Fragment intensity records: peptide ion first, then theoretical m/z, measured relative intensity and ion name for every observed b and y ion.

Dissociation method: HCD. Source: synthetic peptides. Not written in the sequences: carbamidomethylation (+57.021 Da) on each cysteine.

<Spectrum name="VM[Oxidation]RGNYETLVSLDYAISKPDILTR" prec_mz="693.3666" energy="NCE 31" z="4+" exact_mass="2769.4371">
<mass_to_charge>796.438 845.972 714.414 929.541 696.380 484.219 752.922 638.867 967.430 1080.514 1042.625 902.514 866.383 433.695 953.038 540.761 557.335 502.335 842.509 737.340 1113.663 574.277 521.816 369.174 175.119 590.295 465.274 1276.726 389.251 1391.753 1179.583 633.811 276.167 617.362 357.711 403.212 287.642 421.758 426.247 247.111 460.234</mass_to_charge>
<rel_int>100 65 43 36 33 31 25 25 23 16 16 16 16 14 14 13 13 12 11 10 9 8 8 7 4 4 3 3 3 3 2 2 2 2 2 2 1 1 1 1 1</rel_int>
<annotation>"y14^2" "y15^2" "y6" "y8" "y12^2" "b8^2" "y13^2" "y11^2" "b8" "b9" "y9" "y16^2" "b7" "b7^2" "y17^2" "b9^2" "y10^2" "y4" "y7" "b6" "y10" "b5" "y9^2" "b6^2" "y1" "b10^2" "y8^2" "y11" "y3" "y12" "b10" "b11^2" "y2" "y5" "y6^2" "b3" "b5^2" "y7^2" "y11^3" "b2" "b4"</annotation>
</Spectrum>

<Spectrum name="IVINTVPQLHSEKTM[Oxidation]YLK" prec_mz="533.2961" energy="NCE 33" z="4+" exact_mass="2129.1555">
<mass_to_charge>745.887 213.160 147.113 497.594 795.421 1015.513 902.967 633.332 845.945 260.197 576.790 854.459 1152.572 541.334 1490.767</mass_to_charge>
<rel_int>100 39 18 17 12 9 9 9 9 9 8 7 7 3 2</rel_int>
<annotation>"y12^2" "b2" "y1" "y12^3" "y13^2" "y8" "y15^2" "y10^2" "y14^2" "y2" "y9^2" "b15^2" "y9" "b5" "y12"</annotation>
</Spectrum>

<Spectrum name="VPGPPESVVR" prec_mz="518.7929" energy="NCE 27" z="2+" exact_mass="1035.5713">
<mass_to_charge>469.259 392.222 840.457 686.383 420.732 197.128 783.436 937.510 175.119 343.695 460.288 254.150 589.330 763.398 351.203 862.467 274.187 664.330 373.256</mass_to_charge>
<rel_int>100 34 26 15 6 6 5 5 2 1 1 1 1 1 1 1 1 1 1</rel_int>
<annotation>"y9^2" "y7^2" "y8" "y6" "y8^2" "b2" "y7" "y9" "y1" "y6^2" "y4" "b3" "y5" "b8" "b4" "b9" "y2" "b7" "y3"</annotation>
</Spectrum>

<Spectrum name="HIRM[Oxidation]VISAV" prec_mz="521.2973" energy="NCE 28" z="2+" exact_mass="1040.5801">
<mass_to_charge>427.239 462.758 383.723 766.439 327.181 189.123 791.444 853.471 118.086 653.355 924.508 904.528 251.150 276.155 277.647 389.239 407.251 554.287</mass_to_charge>
<rel_int>100 94 76 43 41 29 27 23 22 22 21 16 15 13 4 3 3 2</rel_int>
<annotation>"b7^2" "b8^2" "b6^2" "b6" "b5^2" "y2" "y7" "b7" "y1" "b5" "b8" "y8" "b2" "y3" "b4^2" "y4" "b3" "b4"</annotation>
</Spectrum>

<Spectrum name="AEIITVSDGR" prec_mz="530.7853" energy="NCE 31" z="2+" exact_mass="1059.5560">
<mass_to_charge>634.315 201.087 747.400 232.140 314.171 434.199 860.484 533.268 347.167 175.119 427.255</mass_to_charge>
<rel_int>100 60 56 50 39 31 30 23 11 10 3</rel_int>
<annotation>"y6" "b2" "y7" "y2" "b3" "y4" "y8" "y5" "y3" "y1" "b4"</annotation>
</Spectrum>

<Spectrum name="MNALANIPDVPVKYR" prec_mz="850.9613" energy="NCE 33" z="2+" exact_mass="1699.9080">
<mass_to_charge>973.547 761.467 317.128 1271.711 1200.674 246.091 662.398 1086.631 728.376 615.292 430.212 501.249 487.277 175.119 876.494 338.182 1384.795 466.277 636.359 692.901 543.819 565.346</mass_to_charge>
<rel_int>100 43 42 23 21 20 15 11 7 7 7 4 4 4 3 3 3 3 2 1 1 1</rel_int>
<annotation>"y8" "y6" "b3" "y11" "y10" "b2" "y5" "y9" "b7" "b6" "b4" "b5" "y8^2" "y1" "y7" "y2" "y12" "y3" "y11^2" "y12^2" "y9^2" "y4"</annotation>
</Spectrum>

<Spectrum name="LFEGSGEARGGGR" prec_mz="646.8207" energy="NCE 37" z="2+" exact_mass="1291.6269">
<mass_to_charge>452.223 590.279 261.160 287.164 346.183 516.745 175.119 1032.482 1118.522 903.439 573.322 380.196 423.712 947.458 846.418 390.202</mass_to_charge>
<rel_int>100 54 44 41 28 27 19 15 10 10 10 9 5 4 4 3</rel_int>
<annotation>"y10^2" "y12^2" "b2" "y6^2" "y4" "y11^2" "y1" "y11" "b12" "y10" "y6" "y8^2" "y9^2" "b9" "y9" "b3"</annotation>
</Spectrum>

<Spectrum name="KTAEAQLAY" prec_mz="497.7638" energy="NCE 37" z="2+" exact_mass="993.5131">
<mass_to_charge>182.081 629.325 742.409 253.118 501.267 430.230 315.166 813.446</mass_to_charge>
<rel_int>100 69 28 24 24 6 4 4</rel_int>
<annotation>"y1" "b6" "b7" "y2" "b5" "b4" "b6^2" "b8"</annotation>
</Spectrum>

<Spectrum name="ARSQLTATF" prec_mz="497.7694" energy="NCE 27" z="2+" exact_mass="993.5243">
<mass_to_charge>728.405 166.086 829.453 267.134 657.368 556.320 415.230 364.706 329.188 443.236 338.171</mass_to_charge>
<rel_int>100 87 71 57 38 22 20 8 8 6 4</rel_int>
<annotation>"b7" "y1" "b8" "y2" "b6" "b5" "b8^2" "b7^2" "b6^2" "b4" "y3"</annotation>
</Spectrum>

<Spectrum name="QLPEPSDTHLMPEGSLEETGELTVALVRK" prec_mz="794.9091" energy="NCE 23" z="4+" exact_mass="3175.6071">
<mass_to_charge>979.162 903.797 964.520 242.150 643.349 804.093 586.404 851.473 786.520 1086.583 685.472 722.904 1030.041 1355.192 147.113 946.811 1085.668 770.411 515.366 303.214 339.203 450.305 724.724</mass_to_charge>
<rel_int>100 61 35 22 13 11 8 7 6 6 6 5 5 5 4 4 4 3 3 3 2 2 2</rel_int>
<annotation>"y27^3" "y25^3" "y18^2" "b2" "y18^3" "y22^3" "y5" "y16^2" "y7" "y20^2" "y6" "y13^2" "y19^2" "y25^2" "y1" "y26^3" "y10" "y21^3" "y4" "y2" "b3" "y8^2" "y20^3"</annotation>
</Spectrum>

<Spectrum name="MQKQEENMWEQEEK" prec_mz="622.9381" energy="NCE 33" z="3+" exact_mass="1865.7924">
<mass_to_charge>848.378 662.299 533.257 260.106 276.155 979.419 804.354 888.388 147.113 645.302 405.198 444.698 1093.462 774.345 1019.428 424.693 796.329 740.306 388.201 1351.547 1205.508 1479.606 731.808 387.676 868.383 510.218 1334.550 1222.505</mass_to_charge>
<rel_int>100 83 29 23 22 21 19 15 15 13 12 11 11 10 9 6 6 5 5 4 2 2 2 2 2 2 2 1</rel_int>
<annotation>"y6" "y5" "y4" "b2" "y2" "y7" "y12^2" "b7" "y1" "b5" "y3" "b7^2" "y8" "b6" "b8" "y6^2" "b12^2" "y11^2" "b3" "y10" "b9" "y11" "b11^2" "b6^2" "y13^2" "b8^2" "b10" "y9"</annotation>
</Spectrum>

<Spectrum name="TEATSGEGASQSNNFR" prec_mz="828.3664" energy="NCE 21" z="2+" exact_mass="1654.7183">
<mass_to_charge>980.454 713.321 852.396 637.305 1253.551 1166.518 676.278 804.337 677.803 403.182 302.135 231.098 1109.497 1354.598 923.433 765.364 175.119 1019.428 1425.635 550.273 322.187 891.369 436.230 733.300 490.214 627.279 547.236 1106.460</mass_to_charge>
<rel_int>100 84 77 63 56 52 43 41 40 36 34 30 25 24 24 22 21 18 18 15 14 14 13 13 12 10 7 6</rel_int>
<annotation>"y9" "y14^2" "y7" "y5" "y12" "y11" "b7" "b9" "y13^2" "b4" "b3" "b2" "y10" "y13" "y8" "y6" "y1" "b11" "y14" "y4" "y2" "b10" "y3" "b8" "b5" "y12^2" "b6" "b12"</annotation>
</Spectrum>